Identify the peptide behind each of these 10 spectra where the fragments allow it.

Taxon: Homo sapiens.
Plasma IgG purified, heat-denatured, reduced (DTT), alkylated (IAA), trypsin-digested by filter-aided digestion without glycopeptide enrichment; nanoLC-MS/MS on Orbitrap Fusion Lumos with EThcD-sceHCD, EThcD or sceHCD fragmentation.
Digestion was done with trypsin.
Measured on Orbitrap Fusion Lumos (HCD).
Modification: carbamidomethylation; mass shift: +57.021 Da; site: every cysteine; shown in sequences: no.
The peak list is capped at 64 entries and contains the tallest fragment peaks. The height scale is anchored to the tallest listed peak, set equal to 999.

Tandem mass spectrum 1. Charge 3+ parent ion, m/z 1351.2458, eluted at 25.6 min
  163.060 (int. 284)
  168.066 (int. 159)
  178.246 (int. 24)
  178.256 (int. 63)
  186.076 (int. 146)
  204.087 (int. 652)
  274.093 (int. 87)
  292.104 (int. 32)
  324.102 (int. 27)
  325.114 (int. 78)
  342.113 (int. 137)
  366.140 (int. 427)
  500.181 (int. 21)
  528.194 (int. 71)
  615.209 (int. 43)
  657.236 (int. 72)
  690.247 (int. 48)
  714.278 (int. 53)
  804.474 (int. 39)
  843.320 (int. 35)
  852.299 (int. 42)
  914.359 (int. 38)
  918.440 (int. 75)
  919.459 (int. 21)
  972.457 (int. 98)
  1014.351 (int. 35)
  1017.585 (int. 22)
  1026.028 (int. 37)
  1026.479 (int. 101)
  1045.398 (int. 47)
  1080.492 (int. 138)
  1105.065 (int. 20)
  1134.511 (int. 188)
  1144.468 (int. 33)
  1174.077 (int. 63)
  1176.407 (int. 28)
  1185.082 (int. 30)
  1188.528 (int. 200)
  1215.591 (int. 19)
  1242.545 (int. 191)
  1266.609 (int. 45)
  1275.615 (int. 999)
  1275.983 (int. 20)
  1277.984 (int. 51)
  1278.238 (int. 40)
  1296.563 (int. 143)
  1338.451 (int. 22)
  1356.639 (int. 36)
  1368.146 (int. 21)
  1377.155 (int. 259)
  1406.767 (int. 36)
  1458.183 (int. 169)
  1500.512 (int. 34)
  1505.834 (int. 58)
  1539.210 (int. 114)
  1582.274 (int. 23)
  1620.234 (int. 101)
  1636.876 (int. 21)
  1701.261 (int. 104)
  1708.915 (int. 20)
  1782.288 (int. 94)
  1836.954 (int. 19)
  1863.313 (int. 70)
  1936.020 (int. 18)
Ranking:
1. LAGKPTHVNVSVVMAEVDGTCY, glycosylated (about 1703 Da of glycan, composition uncertain), taking the precursor as the M+2 isotope peak (good)
Matched peaks: 342.113 [y2]; 500.181 [y4]; 615.209 [y5]; 714.278 [y6]; 843.320 [y7]; 914.359 [y8]; 1045.398 [y9]; 1144.468 [y10]; 804.474 [b8]; 1017.585 [b10]; 324.102 [y2-H2O]; 168.066 [HexNAc-2H2O oxonium]; 186.076 [HexNAc-H2O oxonium]; 204.087 [HexNAc oxonium]; 366.140 [HexHexNAc oxonium]; 528.194 [Hex2HexNAc oxonium]; 918.440 [Y2³⁺]; 972.457 [Y3³⁺]; 1026.479 [Y4³⁺]; 1080.492 [Y5³⁺]; 1174.077 [Y0²⁺]; 1275.615 [Y1²⁺]; 1377.155 [Y2²⁺]; 1458.183 [Y3²⁺]; 1539.210 [Y4²⁺]; 1620.234 [Y5²⁺]

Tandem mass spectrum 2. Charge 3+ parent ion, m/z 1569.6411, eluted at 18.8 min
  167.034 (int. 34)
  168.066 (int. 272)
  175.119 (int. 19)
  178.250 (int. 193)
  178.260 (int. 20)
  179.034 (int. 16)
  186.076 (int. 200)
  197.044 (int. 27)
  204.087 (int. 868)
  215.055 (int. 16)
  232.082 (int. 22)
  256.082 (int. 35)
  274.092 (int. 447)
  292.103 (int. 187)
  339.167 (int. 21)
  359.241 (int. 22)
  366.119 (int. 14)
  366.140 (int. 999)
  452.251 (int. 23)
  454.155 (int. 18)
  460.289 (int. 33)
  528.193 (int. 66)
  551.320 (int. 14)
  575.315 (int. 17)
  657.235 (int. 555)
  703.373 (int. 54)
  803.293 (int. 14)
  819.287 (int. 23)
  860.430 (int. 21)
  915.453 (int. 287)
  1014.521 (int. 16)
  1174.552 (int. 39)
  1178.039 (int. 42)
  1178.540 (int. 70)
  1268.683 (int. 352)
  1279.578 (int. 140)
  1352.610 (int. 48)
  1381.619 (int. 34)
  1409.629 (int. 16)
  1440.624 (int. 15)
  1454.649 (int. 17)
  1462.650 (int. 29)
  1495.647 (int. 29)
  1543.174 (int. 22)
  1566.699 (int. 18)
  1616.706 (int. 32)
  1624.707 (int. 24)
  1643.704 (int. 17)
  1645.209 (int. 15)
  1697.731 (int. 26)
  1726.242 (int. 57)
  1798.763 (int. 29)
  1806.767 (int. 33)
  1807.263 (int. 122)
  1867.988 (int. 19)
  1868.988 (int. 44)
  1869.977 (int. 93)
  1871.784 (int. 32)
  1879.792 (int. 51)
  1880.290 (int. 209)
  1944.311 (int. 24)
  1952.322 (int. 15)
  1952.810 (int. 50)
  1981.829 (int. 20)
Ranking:
1. GLTFQQN(HexNAc4Hex5Fuc1NeuAc2)ASSM(ox)CVPDQDTAIR as its M+1 isotope (good)
Matched peaks: 175.119 [y1]; 359.241 [y3]; 460.289 [y4]; 575.315 [y5]; 703.373 [y6]; 915.453 [y8]; 1014.521 [y9]; 1174.552 [y10]; 1495.647 [y13]; 1566.699 [y14]; 860.430 [b8]; 1440.624 [b13]; 168.066 [HexNAc-2H2O oxonium]; 186.076 [HexNAc-H2O oxonium]; 204.087 [HexNAc oxonium]; 274.092 [NeuAc-H2O oxonium]; 292.103 [NeuAc oxonium]; 366.140 [HexHexNAc oxonium]; 528.193 [Hex2HexNAc oxonium]; 657.235 [HexHexNAcNeuAc oxonium]; 1178.039 [Y0²⁺]; 1279.578 [Y1²⁺]; 1352.610 [Y1+Fuc²⁺]; 1543.174 [Y4²⁺]; 1178.540 [Y0²⁺ 13C]

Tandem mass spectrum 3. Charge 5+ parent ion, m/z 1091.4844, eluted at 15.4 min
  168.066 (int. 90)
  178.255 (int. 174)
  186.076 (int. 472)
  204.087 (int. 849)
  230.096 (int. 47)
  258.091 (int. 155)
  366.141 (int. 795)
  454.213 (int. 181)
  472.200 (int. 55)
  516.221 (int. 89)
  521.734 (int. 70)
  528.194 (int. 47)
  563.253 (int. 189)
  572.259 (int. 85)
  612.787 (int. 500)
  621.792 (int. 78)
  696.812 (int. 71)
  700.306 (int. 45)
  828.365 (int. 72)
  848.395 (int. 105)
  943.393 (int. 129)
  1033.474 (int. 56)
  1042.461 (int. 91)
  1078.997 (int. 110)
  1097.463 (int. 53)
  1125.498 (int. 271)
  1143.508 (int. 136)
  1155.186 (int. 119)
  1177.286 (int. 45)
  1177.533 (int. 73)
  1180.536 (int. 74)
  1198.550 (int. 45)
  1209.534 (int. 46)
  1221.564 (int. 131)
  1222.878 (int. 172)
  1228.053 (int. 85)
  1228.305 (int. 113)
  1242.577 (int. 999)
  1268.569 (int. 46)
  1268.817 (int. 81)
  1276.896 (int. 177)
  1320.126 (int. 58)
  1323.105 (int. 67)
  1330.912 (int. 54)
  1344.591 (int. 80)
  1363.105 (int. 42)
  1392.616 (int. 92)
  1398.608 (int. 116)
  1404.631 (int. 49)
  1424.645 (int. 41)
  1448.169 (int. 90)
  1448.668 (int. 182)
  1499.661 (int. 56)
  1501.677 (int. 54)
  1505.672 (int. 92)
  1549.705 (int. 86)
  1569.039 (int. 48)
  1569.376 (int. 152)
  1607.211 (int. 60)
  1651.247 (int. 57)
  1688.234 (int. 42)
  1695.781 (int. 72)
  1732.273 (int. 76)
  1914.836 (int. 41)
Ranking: no reliable match

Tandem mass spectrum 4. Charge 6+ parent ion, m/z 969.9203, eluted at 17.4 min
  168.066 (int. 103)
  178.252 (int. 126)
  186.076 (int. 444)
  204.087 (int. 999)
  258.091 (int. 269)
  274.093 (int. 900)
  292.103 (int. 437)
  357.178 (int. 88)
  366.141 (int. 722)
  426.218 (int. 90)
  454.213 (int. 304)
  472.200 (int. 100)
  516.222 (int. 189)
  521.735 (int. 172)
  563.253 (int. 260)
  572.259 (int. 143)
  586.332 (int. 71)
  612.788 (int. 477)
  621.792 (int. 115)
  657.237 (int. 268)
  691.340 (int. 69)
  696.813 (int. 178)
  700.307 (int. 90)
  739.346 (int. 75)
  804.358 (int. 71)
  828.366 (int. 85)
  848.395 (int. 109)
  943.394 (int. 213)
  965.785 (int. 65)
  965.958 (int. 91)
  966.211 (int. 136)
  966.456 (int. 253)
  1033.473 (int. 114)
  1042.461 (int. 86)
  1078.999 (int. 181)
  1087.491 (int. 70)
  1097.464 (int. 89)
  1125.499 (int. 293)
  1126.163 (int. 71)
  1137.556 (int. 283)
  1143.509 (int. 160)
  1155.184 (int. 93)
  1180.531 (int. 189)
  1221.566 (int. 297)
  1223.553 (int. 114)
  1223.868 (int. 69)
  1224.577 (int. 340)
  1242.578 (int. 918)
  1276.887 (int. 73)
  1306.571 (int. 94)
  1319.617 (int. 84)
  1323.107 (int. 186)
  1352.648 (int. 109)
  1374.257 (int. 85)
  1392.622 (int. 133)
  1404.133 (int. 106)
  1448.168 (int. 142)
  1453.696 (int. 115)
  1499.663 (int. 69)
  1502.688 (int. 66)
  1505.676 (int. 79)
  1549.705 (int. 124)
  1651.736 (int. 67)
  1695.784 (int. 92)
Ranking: no peptide assigned

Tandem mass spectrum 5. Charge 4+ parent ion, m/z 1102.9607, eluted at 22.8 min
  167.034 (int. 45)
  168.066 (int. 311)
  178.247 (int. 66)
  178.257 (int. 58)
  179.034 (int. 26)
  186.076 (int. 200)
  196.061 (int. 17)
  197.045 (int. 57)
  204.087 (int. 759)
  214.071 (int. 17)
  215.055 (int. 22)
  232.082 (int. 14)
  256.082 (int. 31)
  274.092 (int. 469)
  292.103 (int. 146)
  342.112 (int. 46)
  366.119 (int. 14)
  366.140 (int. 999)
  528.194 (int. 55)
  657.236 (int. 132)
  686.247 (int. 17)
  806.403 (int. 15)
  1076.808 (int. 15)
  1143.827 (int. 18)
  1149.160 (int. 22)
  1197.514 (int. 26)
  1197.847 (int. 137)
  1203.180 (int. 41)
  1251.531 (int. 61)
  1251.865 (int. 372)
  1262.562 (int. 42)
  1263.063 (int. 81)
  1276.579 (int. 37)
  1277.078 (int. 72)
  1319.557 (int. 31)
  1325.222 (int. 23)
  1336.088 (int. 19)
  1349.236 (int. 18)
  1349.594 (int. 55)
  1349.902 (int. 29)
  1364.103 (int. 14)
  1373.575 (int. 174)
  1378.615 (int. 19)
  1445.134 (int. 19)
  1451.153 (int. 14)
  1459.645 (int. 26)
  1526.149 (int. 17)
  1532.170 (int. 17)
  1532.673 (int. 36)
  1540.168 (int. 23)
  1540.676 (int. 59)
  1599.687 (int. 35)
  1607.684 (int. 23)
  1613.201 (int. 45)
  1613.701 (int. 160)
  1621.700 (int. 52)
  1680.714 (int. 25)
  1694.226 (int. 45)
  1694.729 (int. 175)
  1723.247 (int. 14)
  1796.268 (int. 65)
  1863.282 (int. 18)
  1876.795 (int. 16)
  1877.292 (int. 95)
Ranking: not identified

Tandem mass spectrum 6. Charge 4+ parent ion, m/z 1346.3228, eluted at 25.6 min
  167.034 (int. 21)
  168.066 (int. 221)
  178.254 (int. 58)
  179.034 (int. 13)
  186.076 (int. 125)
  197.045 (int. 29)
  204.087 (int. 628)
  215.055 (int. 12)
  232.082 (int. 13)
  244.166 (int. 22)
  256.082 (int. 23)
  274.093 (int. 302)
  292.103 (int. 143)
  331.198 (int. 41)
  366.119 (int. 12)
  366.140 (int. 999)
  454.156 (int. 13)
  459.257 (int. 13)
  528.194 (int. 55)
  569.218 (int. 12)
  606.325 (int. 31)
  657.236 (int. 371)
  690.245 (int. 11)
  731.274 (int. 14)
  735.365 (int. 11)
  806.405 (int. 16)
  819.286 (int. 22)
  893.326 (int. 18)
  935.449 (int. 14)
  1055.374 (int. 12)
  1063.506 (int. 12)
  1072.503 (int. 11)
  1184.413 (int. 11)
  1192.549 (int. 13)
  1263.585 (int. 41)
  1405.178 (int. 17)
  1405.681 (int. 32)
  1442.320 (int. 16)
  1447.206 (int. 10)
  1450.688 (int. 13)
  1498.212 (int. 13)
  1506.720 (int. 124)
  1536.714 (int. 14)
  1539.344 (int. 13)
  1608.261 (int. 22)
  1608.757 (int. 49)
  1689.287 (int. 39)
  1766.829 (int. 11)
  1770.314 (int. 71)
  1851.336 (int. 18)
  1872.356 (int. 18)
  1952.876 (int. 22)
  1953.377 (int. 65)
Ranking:
1. LPTQNITFQTESSVAEQEAEFQSPK carrying about 2571 Da of N-glycan of unsettled composition, taking the precursor as the M+2 isotope peak (good)
Matched peaks: 244.166 [y2]; 331.198 [y3]; 459.257 [y4]; 606.325 [y5]; 735.365 [y6]; 806.405 [y7]; 935.449 [y8]; 1063.506 [y9]; 1192.549 [y10]; 1263.585 [y11]; 1536.714 [y14]; 168.066 [HexNAc-2H2O oxonium]; 186.076 [HexNAc-H2O oxonium]; 204.087 [HexNAc oxonium]; 274.093 [NeuAc-H2O oxonium]; 292.103 [NeuAc oxonium]; 366.140 [HexHexNAc oxonium]; 528.194 [Hex2HexNAc oxonium]; 657.236 [HexHexNAcNeuAc oxonium]; 1072.503 [Y2³⁺]; 1405.178 [Y0²⁺]; 1506.720 [Y1²⁺]; 1608.261 [Y2²⁺]; 1689.287 [Y3²⁺]; 1770.314 [Y4²⁺]; 1851.336 [Y5²⁺]; 1405.681 [Y0²⁺ 13C]; 1608.757 [Y2²⁺ 13C]

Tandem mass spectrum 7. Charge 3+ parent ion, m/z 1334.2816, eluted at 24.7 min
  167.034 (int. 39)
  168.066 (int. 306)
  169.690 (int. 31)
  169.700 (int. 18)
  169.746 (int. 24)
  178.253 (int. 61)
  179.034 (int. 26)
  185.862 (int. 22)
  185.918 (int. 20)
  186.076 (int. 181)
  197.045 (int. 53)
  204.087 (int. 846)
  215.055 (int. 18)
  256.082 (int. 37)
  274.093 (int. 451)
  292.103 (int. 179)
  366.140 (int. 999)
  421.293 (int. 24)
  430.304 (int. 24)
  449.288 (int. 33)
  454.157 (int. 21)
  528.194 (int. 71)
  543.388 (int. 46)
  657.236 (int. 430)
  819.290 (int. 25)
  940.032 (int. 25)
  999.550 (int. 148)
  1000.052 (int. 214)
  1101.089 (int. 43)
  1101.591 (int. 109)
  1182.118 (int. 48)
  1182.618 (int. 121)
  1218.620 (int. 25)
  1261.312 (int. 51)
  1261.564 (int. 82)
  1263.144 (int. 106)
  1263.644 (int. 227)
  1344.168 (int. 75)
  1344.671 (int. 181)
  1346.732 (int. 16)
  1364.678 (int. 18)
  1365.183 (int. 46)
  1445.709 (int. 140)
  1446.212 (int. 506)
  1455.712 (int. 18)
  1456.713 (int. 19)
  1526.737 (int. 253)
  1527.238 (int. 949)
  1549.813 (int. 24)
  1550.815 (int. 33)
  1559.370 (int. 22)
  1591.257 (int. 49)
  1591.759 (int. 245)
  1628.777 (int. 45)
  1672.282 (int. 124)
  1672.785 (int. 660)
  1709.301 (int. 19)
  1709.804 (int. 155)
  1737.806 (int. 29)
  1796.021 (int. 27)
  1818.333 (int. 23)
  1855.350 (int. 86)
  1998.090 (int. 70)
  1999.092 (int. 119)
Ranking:
1. VVLHPNYSQVDIGLIK plus an N-glycan near 2206 Da; its composition is open (good)
Matched peaks: 430.304 [y4]; 543.388 [y5]; 1346.732 [y12]; 449.288 [b4]; 421.293 [a4]; 168.066 [HexNAc-2H2O oxonium]; 186.076 [HexNAc-H2O oxonium]; 204.087 [HexNAc oxonium]; 274.093 [NeuAc-H2O oxonium]; 292.103 [NeuAc oxonium]; 366.140 [HexHexNAc oxonium]; 528.194 [Hex2HexNAc oxonium]; 657.236 [HexHexNAcNeuAc oxonium]; 999.550 [Y1²⁺]; 1101.089 [Y2²⁺]; 1182.118 [Y3²⁺]; 1263.144 [Y4²⁺]; 1344.168 [Y5²⁺]; 1998.090 [Y1]; 1000.052 [Y1²⁺ 13C]; 1101.591 [Y2²⁺ 13C]; 1182.618 [Y3²⁺ 13C]; 1263.644 [Y4²⁺ 13C]; 1344.671 [Y5²⁺ 13C]; 1999.092 [Y1 13C]

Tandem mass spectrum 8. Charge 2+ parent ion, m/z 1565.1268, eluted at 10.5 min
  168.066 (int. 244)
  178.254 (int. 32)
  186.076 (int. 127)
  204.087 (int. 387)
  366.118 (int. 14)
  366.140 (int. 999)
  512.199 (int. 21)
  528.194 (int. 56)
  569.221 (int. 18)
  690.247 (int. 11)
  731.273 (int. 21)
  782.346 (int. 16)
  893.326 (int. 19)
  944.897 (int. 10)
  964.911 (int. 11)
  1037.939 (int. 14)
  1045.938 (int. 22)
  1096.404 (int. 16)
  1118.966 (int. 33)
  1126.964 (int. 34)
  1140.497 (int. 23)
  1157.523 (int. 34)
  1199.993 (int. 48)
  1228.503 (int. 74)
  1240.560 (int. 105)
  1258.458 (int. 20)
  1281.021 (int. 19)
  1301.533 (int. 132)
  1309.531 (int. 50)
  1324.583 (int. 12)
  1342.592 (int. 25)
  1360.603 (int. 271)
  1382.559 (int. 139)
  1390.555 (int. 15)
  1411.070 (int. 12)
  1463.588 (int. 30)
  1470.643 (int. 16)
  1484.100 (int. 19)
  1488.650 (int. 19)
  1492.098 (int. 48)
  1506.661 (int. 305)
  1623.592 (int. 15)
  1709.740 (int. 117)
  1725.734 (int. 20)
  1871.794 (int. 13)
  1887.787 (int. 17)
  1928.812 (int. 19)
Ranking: no confident match

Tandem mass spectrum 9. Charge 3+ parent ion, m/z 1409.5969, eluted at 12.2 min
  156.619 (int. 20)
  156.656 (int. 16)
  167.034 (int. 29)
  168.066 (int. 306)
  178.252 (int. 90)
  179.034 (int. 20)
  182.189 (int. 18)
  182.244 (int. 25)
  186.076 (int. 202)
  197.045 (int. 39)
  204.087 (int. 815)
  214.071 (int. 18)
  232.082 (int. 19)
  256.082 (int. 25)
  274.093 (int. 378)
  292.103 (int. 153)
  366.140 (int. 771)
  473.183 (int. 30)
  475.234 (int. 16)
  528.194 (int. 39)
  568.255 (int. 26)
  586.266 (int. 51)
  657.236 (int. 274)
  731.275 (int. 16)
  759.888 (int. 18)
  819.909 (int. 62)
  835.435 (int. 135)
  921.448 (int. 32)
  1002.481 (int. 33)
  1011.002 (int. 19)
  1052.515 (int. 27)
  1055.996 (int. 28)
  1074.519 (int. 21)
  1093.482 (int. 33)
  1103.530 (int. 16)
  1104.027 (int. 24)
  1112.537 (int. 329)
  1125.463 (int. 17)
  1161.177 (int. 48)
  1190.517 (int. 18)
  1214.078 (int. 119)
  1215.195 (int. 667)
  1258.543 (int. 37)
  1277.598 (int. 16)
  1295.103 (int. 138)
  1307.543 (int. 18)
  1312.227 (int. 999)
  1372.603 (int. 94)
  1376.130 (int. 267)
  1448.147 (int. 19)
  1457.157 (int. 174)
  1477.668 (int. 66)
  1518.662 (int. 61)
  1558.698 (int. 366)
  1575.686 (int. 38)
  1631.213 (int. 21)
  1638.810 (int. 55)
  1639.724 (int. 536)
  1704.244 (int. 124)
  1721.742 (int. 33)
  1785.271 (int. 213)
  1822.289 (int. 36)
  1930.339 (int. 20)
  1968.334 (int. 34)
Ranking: not identified

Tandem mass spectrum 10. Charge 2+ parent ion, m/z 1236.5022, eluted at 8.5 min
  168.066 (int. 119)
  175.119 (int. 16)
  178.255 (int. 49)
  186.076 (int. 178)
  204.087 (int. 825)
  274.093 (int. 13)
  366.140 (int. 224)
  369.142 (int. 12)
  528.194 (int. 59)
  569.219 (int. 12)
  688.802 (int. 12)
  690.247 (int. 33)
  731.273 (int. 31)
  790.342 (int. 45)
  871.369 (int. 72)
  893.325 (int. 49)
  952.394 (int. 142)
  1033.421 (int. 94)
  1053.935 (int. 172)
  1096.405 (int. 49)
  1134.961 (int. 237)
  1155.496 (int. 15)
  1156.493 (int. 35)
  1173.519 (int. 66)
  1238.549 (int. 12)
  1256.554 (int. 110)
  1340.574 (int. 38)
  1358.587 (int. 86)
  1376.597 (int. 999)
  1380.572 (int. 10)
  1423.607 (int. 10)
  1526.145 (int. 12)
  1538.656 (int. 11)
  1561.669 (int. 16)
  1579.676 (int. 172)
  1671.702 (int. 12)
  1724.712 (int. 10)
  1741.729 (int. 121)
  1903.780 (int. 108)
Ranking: unidentified